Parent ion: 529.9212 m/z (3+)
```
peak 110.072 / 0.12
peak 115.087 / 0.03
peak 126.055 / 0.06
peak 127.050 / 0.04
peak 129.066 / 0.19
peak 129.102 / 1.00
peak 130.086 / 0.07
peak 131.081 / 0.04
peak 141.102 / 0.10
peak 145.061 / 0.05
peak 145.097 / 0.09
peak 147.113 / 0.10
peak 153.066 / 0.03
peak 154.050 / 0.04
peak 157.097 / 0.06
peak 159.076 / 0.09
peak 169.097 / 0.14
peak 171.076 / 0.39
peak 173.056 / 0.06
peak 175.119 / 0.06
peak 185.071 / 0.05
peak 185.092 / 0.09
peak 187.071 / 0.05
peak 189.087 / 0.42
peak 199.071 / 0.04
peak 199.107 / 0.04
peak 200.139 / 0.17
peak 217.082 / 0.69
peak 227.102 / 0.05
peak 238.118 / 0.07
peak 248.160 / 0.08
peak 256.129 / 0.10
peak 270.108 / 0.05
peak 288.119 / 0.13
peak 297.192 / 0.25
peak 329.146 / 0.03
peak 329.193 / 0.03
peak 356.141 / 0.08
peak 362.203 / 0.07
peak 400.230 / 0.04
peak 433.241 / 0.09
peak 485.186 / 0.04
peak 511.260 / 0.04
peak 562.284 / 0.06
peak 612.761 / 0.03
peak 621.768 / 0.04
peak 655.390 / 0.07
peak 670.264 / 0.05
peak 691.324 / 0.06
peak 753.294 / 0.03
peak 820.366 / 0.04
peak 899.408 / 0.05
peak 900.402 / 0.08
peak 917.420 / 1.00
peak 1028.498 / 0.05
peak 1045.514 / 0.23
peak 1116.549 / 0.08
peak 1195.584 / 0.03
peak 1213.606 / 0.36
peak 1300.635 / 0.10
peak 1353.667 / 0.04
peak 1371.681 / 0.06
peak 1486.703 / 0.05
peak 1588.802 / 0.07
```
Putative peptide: TDASPAKPEEEANTK 0.99
PTMs: none; Formula: C65H106N18O28; Mass error: -0.4 ppm; Share of listed intensity explained: 79%; Bond coverage: 14 of 14; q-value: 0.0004; Neutral mass: 1586.742 Da; Order not fixed by the main ion series: none
Matched peaks: 129.10: y1-18; 917.42: y8; 217.08: b2; 189.09: a2; 1213.61: y11; 297.19: internal-PAK; 1045.51: y9; 200.14: internal-AK; 169.10: internal-PA; 288.12: b3; 1300.64: y12; 147.11: y1; 256.13: internal-ASP; 141.10: internal-PA-28; 159.08: internal-AS; 433.24: y4; 185.09: internal-SP; 248.16: y2; 1116.55: y10; 900.40: y8-17; 130.09: y1-17; 362.20: y3; 238.12: internal-ASP-18; 691.32: y6; 157.10: internal-SP-28; 1371.68: y13; 562.28: y5; 899.41: y8-18; 227.10: internal-PE; 270.11: b3-18; 187.07: internal-DA; 1486.70: y14; 1028.50: y9-17; 670.26: internal-PEEEAN; 820.37: y7; 485.19: internal-PEEE; 131.08: internal-AS-28; 199.11: internal-PE-28; 199.07: b2-18; 1353.67: y13-18; 1195.58: y11-18

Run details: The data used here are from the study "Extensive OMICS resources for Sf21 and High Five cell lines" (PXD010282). Species in the dataset: Spodoptera frugiperda and Trichoplusia ni. The peptides come from proteins digested with trypsin. Multiply charged fragments may be listed at their singly charged m/z, since the data were charge-deconvoluted.